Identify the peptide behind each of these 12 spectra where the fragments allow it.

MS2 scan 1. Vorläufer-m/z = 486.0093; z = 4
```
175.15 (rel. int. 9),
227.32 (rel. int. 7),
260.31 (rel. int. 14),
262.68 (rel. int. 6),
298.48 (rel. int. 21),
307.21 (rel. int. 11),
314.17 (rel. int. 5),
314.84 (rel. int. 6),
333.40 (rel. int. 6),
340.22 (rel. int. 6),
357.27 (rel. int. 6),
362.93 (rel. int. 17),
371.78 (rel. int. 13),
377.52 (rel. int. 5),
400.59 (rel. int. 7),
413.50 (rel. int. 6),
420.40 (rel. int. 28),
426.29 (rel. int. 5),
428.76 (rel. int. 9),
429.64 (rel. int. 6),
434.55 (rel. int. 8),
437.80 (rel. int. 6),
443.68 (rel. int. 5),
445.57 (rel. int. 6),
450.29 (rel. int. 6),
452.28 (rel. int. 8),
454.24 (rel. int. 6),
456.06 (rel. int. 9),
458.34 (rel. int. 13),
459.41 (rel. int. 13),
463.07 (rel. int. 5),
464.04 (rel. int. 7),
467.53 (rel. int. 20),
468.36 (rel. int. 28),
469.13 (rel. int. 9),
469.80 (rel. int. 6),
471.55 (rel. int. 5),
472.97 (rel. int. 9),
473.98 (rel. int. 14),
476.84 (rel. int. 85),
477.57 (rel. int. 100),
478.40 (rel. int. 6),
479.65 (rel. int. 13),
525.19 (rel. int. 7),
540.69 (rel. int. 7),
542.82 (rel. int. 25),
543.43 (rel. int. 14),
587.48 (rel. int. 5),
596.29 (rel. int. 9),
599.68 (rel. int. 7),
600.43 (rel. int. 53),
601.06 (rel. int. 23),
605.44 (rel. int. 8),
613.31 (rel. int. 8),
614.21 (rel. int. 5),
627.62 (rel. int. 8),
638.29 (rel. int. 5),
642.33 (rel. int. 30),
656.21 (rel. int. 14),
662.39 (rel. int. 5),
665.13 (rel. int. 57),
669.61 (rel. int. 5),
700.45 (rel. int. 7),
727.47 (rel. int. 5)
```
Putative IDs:
* QRQEAEDLKQQQIQAK | 70%
Peak identities: 307.21 b5^2; 371.78 b6^2; 467.53 y12^3; 476.84 b8-H2O^2; 542.82 y9^2; 587.48 y5; 596.29 b5-NH3; 600.43 y10^2; 613.31 b5; 665.13 y11^2; 700.45 y12^2

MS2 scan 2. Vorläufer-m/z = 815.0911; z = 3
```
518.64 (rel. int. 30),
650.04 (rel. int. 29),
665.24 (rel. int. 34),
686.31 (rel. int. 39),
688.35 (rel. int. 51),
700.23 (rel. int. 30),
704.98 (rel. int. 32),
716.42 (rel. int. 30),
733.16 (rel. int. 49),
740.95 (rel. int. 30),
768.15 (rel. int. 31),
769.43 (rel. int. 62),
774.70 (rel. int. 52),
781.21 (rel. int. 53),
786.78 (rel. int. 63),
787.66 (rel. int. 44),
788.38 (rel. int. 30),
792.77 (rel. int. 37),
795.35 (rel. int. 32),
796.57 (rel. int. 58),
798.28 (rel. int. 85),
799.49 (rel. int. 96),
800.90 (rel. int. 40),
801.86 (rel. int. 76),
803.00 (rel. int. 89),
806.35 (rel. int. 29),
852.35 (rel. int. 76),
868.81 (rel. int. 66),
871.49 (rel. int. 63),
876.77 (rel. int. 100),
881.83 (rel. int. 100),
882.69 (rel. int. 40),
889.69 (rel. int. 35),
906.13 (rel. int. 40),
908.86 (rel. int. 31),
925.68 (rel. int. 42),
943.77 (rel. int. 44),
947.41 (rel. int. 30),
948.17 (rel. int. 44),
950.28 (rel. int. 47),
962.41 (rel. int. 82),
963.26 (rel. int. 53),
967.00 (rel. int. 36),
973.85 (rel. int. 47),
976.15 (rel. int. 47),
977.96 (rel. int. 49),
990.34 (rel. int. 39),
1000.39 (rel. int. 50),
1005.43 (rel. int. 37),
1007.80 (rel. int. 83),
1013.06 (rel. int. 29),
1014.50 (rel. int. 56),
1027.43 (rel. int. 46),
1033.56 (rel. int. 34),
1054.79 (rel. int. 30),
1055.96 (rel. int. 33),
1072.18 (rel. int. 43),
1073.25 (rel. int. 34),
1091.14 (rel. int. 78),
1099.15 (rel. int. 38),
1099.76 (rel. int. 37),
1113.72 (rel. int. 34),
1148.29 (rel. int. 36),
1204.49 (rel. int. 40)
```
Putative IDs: no confident match

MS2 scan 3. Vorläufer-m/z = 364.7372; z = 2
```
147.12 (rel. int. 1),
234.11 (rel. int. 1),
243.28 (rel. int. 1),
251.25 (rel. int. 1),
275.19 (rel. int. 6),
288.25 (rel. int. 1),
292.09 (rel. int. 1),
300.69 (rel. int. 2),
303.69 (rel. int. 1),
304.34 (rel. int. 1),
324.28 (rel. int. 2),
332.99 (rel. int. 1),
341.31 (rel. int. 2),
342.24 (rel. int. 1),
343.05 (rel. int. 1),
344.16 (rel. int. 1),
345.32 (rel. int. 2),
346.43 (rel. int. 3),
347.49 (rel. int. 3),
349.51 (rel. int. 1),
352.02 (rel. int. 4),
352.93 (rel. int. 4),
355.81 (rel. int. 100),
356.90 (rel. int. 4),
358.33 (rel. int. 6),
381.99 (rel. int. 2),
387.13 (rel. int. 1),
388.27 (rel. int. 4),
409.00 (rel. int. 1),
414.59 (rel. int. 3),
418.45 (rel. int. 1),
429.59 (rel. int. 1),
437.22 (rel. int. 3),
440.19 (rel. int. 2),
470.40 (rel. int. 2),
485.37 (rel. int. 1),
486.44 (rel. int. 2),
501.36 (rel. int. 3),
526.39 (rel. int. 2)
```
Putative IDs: no reliable match

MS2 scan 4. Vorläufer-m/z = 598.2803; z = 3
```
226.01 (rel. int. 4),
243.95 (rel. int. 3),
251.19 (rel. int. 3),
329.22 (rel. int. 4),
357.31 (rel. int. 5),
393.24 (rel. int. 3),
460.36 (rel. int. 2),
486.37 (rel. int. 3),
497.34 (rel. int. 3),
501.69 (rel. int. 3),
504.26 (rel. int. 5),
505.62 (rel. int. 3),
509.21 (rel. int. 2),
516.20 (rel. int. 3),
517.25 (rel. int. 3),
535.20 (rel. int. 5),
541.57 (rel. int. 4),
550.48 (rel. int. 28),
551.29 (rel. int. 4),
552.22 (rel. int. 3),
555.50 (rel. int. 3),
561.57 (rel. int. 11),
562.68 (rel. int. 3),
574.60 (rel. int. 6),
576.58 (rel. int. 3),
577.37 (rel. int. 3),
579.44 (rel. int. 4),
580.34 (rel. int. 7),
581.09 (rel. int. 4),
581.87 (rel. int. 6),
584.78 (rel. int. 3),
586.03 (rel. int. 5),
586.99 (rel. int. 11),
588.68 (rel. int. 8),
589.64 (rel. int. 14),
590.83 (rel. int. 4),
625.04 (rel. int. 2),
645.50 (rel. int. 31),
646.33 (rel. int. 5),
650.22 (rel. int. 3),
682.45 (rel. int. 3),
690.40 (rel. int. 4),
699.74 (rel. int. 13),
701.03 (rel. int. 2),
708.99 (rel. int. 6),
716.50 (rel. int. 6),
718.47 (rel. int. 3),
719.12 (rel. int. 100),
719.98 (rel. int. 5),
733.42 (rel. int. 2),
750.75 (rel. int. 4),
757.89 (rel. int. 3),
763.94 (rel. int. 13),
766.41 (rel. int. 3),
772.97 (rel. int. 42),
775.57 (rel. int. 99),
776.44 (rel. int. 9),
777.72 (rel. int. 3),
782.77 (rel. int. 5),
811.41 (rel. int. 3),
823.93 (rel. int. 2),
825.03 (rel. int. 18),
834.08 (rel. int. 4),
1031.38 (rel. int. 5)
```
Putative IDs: no reliable match

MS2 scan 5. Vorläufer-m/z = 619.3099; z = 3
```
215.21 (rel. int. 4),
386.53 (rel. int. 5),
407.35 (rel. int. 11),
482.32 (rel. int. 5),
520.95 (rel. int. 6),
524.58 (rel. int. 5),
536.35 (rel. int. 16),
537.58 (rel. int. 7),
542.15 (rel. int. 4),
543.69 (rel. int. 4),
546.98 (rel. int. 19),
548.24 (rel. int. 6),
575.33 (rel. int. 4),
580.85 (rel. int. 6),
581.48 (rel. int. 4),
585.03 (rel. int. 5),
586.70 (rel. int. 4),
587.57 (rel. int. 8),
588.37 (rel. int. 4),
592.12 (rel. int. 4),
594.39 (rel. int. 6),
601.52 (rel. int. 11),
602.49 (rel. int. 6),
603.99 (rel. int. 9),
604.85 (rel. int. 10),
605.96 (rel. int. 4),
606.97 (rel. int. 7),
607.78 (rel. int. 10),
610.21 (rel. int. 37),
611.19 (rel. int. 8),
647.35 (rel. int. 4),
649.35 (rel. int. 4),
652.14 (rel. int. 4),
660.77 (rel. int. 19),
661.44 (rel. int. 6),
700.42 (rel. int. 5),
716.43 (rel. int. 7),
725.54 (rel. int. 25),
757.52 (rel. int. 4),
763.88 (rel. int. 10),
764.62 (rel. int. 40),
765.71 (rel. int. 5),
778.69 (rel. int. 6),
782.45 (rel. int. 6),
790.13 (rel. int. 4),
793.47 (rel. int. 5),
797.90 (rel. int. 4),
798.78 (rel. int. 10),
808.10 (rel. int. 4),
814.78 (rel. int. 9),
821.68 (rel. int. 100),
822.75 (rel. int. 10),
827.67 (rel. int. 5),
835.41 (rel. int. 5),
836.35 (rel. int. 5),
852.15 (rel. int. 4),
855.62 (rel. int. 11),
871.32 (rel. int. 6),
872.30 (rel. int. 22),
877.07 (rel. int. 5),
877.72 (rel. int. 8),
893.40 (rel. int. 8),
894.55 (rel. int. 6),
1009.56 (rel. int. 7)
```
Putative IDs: unknown

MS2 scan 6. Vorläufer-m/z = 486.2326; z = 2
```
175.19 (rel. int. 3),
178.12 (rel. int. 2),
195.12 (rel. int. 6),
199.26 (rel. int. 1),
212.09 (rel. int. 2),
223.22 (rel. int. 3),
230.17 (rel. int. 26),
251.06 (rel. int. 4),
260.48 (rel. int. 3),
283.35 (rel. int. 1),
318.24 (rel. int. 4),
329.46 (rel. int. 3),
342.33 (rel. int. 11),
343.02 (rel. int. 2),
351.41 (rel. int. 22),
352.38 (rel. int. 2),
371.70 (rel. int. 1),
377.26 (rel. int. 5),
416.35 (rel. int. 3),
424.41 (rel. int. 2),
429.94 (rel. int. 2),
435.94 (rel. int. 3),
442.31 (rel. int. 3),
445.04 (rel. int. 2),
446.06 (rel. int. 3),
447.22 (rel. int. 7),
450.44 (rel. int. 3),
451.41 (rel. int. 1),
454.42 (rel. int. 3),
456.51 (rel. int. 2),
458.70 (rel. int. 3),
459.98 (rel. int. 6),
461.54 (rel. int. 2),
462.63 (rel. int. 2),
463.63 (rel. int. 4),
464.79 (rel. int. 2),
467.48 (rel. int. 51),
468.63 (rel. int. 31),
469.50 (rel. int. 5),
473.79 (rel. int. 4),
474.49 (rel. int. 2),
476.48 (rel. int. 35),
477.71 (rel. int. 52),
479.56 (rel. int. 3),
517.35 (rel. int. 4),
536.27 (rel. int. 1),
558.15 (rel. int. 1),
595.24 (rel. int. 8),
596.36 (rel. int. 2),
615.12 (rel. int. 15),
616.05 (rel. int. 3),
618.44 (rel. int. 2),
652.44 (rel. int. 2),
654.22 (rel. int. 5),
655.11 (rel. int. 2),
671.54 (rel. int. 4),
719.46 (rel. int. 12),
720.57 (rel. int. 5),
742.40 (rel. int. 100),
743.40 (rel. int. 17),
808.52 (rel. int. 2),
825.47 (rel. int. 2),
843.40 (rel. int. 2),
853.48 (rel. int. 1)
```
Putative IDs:
* TQFNYGNK | 65%
Peak identities: 212.09 b2-H2O; 230.17 b2; 318.24 y3; 377.26 b3; 477.71 parent-H2O^2; 595.24 y5; 596.36 y5 iso1; 742.40 y6; 743.40 y6 iso1; 825.47 b7

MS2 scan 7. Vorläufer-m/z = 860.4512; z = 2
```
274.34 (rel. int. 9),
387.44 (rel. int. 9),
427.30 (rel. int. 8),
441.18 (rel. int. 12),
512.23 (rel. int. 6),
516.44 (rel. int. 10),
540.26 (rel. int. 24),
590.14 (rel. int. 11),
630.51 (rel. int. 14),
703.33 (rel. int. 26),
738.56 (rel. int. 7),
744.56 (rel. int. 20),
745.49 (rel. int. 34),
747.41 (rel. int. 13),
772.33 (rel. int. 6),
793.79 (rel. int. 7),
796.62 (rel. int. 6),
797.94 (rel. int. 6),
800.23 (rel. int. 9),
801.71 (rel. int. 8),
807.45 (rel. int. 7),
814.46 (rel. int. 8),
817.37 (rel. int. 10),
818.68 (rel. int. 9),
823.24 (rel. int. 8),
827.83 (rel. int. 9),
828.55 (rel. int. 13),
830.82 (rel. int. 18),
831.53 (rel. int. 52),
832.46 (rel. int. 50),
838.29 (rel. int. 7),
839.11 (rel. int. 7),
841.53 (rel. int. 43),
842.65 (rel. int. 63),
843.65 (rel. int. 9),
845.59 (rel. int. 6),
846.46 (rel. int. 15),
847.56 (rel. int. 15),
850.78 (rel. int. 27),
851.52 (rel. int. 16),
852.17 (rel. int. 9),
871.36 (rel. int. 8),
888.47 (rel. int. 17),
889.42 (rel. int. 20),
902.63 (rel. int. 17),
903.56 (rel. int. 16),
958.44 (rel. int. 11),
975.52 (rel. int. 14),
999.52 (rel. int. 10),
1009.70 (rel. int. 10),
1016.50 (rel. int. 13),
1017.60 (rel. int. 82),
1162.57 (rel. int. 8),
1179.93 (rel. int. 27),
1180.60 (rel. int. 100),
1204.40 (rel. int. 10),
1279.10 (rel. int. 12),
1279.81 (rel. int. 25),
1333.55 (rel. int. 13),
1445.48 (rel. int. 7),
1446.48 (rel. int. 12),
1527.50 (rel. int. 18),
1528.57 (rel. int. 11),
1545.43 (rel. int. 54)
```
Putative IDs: none found

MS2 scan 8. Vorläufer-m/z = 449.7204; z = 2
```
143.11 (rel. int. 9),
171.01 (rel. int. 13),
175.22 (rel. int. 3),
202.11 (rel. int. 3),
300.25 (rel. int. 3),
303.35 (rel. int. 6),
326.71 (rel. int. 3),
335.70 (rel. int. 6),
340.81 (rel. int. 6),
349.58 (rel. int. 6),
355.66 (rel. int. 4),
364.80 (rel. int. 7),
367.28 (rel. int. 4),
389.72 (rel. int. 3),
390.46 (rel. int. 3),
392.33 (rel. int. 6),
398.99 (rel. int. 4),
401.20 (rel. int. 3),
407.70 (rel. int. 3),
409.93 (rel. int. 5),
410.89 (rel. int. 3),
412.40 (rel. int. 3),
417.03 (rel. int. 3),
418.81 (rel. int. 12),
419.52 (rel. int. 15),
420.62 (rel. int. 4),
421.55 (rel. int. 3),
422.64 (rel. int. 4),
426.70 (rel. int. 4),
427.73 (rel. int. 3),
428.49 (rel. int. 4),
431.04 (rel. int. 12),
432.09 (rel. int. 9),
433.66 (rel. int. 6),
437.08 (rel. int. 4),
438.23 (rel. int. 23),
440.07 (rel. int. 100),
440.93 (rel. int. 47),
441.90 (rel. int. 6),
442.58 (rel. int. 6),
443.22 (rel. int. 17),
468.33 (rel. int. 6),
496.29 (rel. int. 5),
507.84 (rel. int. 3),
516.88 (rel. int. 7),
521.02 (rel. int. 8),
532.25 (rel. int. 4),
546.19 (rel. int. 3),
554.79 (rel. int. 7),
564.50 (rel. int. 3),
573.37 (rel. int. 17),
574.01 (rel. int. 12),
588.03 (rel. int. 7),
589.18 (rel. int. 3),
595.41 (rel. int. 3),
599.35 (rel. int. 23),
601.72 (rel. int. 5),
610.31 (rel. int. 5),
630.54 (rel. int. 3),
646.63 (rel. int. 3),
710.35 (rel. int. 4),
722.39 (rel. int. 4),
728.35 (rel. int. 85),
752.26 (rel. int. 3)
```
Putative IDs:
* GIEMTGYK | 98%
Bond coverage: 5 of 7
Order not shown by the fragments: G1-I2, G6-Y7
Peak identities: 143.11 a2; 171.01 b2; 367.28 y3; 431.04 b4; 468.33 y4; 532.25 b5; 599.35 y5; 710.35 y6-H2O; 728.35 y6; 752.26 b7

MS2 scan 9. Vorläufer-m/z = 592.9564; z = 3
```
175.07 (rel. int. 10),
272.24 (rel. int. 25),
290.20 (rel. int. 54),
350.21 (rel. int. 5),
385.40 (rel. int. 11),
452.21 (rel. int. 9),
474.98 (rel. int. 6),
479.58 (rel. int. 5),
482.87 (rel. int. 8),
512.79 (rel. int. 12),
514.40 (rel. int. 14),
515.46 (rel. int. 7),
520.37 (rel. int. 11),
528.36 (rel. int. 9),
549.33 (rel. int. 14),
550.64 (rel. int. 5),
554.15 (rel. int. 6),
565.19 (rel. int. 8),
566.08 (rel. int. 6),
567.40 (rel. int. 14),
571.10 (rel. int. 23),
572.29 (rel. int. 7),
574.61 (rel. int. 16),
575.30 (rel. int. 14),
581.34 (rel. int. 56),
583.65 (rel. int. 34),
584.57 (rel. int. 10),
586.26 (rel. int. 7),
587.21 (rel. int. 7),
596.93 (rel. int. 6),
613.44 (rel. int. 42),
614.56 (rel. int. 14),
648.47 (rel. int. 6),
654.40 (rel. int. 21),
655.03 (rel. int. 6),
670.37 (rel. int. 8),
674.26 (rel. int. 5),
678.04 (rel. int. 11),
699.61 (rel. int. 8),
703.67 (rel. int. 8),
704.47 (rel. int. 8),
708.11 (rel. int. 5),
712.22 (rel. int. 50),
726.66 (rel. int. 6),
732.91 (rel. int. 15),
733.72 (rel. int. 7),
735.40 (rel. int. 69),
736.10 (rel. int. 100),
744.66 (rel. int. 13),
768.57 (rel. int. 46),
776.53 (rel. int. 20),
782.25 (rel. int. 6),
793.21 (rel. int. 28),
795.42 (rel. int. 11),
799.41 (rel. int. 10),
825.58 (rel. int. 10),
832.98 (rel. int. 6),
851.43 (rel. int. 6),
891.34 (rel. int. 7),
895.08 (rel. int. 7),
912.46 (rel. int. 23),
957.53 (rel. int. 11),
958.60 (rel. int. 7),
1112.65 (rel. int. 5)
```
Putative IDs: unidentified

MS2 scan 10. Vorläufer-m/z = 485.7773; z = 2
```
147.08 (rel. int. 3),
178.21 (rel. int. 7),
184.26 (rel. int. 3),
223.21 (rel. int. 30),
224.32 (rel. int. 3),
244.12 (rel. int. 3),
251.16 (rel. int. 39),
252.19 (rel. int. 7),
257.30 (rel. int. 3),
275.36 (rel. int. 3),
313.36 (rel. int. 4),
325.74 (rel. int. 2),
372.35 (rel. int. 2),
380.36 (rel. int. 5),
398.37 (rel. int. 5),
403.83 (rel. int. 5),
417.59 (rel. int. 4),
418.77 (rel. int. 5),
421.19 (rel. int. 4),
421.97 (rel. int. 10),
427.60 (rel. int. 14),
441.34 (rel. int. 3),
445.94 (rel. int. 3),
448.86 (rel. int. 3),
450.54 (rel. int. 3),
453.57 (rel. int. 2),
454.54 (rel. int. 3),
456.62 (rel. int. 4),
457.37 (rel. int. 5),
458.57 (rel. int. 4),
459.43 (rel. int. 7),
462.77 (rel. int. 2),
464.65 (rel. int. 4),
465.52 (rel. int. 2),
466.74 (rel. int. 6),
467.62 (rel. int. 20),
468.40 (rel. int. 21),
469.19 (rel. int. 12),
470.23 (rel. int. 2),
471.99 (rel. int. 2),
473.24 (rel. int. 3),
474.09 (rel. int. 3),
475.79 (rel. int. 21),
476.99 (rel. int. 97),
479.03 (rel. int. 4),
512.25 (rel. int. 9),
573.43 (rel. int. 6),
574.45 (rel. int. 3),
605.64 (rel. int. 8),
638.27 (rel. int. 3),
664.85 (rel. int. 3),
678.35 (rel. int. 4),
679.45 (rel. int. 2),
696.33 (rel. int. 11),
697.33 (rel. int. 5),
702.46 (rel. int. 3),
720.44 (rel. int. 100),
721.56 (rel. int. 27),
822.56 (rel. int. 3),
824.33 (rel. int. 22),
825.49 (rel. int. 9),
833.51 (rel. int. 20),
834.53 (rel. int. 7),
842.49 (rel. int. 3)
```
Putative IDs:
* HIFNPSKK | 90%
Bond coverage: 6 of 7
Order not shown by the fragments: P5-S6
Peak identities: 147.08 y1; 223.21 a2; 251.16 b2; 275.36 y2; 398.37 b3; 441.34 y4-H2O; 476.99 parent-H2O^2; 512.25 b4; 573.43 y5; 574.45 y5 iso1; 678.35 b6-H2O; 696.33 b6; 697.33 b6 iso1; 702.46 y6-H2O; 720.44 y6; 721.56 y6 iso1; 824.33 b7; 825.49 b7 iso1; 833.51 y7; 834.53 y7 iso1

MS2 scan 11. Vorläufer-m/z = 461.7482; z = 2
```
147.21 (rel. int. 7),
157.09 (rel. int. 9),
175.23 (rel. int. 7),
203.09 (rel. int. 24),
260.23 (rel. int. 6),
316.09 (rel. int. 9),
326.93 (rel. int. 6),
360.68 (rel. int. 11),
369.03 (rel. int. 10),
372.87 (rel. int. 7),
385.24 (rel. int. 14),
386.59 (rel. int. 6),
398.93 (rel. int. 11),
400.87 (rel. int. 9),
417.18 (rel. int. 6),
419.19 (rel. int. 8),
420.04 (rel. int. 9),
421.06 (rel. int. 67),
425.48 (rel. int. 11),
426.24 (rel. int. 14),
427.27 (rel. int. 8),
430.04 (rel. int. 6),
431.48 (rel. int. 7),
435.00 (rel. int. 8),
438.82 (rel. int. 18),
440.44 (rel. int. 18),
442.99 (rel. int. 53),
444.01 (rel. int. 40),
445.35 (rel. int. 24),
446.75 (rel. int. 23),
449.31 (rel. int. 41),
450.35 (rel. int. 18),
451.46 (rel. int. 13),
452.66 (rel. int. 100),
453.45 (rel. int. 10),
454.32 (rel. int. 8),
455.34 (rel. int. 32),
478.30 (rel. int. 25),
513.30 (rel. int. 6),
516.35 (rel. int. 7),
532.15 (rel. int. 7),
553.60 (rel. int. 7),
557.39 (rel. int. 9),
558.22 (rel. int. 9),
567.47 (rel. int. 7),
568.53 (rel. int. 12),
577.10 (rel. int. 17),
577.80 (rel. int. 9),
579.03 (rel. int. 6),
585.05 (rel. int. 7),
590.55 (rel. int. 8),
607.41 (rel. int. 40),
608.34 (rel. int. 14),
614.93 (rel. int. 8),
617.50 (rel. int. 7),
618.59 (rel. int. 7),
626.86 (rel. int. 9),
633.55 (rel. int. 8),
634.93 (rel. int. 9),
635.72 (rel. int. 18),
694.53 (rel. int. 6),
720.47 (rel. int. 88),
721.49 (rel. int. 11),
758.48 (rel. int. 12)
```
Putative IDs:
* SDLEAFLK | 85%
Bond coverage: 6 of 7
Order not shown by the fragments: S1-D2
Peak identities: 147.21 y1; 175.23 a2; 203.09 b2; 260.23 y2; 316.09 b3; 445.35 b4; 452.66 parent-H2O^2; 478.30 y4; 516.35 b5; 607.41 y5; 608.34 y5 iso1; 720.47 y6; 721.49 y6 iso1; 758.48 b7-H2O

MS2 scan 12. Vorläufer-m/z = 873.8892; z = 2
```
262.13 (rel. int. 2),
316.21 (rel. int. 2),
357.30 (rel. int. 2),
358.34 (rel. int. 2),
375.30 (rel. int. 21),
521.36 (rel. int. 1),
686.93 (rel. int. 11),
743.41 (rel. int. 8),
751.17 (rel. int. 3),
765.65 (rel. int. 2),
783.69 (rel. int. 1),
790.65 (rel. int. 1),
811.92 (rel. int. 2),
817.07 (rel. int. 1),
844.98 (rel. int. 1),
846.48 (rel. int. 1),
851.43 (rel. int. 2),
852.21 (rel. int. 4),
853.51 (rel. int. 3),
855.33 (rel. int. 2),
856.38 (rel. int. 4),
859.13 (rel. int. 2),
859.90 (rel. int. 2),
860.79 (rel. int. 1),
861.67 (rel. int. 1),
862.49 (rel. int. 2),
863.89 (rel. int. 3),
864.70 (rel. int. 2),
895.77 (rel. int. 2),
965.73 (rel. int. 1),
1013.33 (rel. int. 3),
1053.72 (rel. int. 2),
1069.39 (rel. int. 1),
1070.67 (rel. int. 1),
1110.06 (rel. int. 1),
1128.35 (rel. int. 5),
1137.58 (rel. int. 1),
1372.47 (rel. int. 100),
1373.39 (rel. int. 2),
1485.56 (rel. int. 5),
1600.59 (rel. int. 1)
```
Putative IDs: not identified

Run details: The study covers Bathymodiolus thermophilus and Bathymodiolus azoricus. Cleavage enzyme: trypsin. Fragments were measured at unit resolution, so match them within 0.5 m/z.